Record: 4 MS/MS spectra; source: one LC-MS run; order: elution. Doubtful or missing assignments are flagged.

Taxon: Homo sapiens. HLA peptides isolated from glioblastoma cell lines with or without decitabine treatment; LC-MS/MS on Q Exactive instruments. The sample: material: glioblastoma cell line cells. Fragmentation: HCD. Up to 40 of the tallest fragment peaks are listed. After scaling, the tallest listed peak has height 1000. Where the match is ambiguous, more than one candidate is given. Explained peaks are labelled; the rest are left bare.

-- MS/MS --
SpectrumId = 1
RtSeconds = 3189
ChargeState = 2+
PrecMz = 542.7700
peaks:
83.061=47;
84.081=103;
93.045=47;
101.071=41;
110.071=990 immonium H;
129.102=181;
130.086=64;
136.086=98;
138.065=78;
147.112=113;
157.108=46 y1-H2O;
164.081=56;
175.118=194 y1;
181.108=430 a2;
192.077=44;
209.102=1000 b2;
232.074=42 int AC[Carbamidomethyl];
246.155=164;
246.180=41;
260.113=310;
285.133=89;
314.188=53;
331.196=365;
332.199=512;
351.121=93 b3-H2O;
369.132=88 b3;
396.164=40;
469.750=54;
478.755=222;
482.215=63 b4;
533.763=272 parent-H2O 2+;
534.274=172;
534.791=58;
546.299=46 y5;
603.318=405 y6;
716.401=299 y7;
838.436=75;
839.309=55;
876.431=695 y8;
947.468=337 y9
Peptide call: HAC[Carbamidomethyl]IGGTNVR (99%)
Order not fixed by the main ion series: G6-V9

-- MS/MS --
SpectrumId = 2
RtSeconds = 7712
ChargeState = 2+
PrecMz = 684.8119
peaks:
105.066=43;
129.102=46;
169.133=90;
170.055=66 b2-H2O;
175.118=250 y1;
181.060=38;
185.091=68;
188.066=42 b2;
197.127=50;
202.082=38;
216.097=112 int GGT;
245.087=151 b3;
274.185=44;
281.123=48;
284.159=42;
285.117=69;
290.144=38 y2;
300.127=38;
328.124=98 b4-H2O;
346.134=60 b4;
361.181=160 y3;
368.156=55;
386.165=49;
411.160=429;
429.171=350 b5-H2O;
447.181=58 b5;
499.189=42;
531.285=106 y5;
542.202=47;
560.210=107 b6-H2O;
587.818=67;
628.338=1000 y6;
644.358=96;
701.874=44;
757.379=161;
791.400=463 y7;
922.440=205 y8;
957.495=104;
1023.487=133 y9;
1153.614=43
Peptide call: [Carbamyl]-SGGTTMYPGIADR (99%)
Order not fixed by the main ion series: S1-G2, G9-I10

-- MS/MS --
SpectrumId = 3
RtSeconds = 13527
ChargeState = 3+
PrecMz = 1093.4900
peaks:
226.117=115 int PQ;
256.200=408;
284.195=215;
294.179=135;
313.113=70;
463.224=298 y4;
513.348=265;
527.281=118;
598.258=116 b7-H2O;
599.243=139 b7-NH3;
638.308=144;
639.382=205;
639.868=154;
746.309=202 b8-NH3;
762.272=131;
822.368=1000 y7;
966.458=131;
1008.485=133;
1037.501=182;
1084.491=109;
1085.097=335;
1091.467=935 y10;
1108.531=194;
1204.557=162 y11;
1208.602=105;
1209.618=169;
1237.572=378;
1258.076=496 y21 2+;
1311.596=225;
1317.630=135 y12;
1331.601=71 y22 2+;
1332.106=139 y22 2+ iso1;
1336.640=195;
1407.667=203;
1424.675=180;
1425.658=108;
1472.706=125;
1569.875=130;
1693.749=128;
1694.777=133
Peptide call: SNTGGQAFPQC[Carbamidomethyl]VFDHWQILPGDPFDNSSR isolated at M+1 (55%); else SN[Deamidated]TGGQAFPQC[Carbamidomethyl]VFDHWQILPGDPFDNSSR (20%); else SNTGGQ[Deamidated]AFPQC[Carbamidomethyl]VFDHWQILPGDPFDNSSR (10%)

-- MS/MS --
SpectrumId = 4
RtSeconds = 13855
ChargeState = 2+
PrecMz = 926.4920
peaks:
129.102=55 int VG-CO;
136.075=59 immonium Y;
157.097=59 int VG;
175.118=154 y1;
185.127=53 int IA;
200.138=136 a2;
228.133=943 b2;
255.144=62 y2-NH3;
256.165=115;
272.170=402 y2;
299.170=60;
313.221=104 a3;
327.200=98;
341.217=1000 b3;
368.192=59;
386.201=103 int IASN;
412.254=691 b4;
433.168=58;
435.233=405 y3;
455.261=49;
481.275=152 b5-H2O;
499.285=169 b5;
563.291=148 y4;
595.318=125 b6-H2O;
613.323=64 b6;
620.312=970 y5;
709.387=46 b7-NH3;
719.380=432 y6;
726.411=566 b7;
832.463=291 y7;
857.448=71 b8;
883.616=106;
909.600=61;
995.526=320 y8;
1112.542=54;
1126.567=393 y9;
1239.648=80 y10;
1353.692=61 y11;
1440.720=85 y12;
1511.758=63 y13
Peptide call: [Carbamyl]-AIIASNIMYIVGQYPR (99%)
Order not fixed by the main ion series: A1-I2